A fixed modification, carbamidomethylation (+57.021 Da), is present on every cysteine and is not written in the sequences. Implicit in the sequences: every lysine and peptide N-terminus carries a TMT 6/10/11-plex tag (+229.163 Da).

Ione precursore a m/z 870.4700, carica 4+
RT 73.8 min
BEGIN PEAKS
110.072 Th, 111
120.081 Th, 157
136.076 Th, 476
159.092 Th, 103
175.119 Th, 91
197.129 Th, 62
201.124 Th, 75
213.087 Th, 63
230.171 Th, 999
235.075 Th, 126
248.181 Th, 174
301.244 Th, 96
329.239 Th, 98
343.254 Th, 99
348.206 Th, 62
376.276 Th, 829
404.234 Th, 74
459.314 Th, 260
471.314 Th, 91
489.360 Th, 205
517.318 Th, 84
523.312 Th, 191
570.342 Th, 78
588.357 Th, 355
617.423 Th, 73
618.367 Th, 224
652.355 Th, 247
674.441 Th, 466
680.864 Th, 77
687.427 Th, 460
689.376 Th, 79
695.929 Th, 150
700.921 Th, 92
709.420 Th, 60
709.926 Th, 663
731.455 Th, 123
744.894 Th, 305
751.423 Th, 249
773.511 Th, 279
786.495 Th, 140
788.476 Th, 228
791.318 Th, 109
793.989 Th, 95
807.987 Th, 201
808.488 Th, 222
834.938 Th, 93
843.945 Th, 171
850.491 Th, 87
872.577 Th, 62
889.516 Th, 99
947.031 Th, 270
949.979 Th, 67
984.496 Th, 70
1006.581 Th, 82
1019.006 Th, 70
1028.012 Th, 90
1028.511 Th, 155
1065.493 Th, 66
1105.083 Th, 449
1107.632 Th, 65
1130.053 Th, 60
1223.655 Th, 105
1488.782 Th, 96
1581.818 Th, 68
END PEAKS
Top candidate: SSITLGWSKPVYDGGSDVTGYVVEM[Oxidation]K - 99%
Theoretical neutral mass: 3477.8310 Da
Precursor mass error: +5.7 ppm
Bonds covered: 16 of 25
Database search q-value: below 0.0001
Protein match: Titin (Ttn, A2ASS6)
Organism: Mus musculus
Measured neutral mass: 3477.851 Da
Residues whose order the peaks leave open: W7-K9, P10-V11, G14-D17, V18-Y21
Fragment matches:
| m/z | ion |
|---|---|
| 376.276 | y1 |
| 523.312 | y2 |
| 652.355 | y3 |
| 751.423 | y4 |
| 850.491 | y5 |
| 1581.818 | y25 2+ |
| 404.234 | b2 |
| 517.318 | b3 |
| 618.367 | b4 |
| 731.455 | b5 |
| 788.476 | b6 |
| 709.926 | b9 2+ |
| 807.987 | b11 2+ |
| 889.516 | b12 2+ |
| 947.031 | b13 2+ |
| 1105.083 | b17 2+ |
| 459.314 | y2-CH4SO |
| 588.357 | y3-CH4SO |
| 687.427 | y4-CH4SO |
| 786.495 | y5-CH4SO |
| 1006.581 | y7-CH4SO |
| 1107.632 | y8-CH4SO |
| 700.921 | b9-H2O 2+ |
| 197.129 | PV internal |
| 201.124 | SI internal |
| 136.076 | imm Y |
| 159.092 | imm W |
| 230.171 | cleaved tag |
| 808.488 | b11 2+ 13C |

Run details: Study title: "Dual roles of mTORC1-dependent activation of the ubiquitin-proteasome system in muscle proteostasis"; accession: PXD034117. The sample originates from Mus musculus. Experimental condition: material: skeletal muscle. Digestion protease: trypsin. The instrument was Q Exactive HF.